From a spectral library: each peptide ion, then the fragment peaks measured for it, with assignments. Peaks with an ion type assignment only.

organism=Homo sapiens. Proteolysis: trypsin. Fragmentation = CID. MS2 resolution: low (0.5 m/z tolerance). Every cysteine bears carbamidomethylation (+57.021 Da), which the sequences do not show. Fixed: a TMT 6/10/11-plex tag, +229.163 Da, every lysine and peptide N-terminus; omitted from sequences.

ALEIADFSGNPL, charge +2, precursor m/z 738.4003
    229.2/0.40 <y2>
    487.3/0.16 <y5>
    634.2/0.09 <y6>
    656.2/0.12 <b4>
    727.3/0.26 <b5>
    820.4/0.09 <y8>
    842.4/0.19 <b6>
    843.4/0.07 <b6 M+1>
    989.6/0.29 <b7>
    990.6/0.06 <b7 M+1>
    1076.7/0.10 <b8>
    1247.5/1.00 <b10>
    1248.6/0.71 <b10 M+1>
Assignment confidence: confident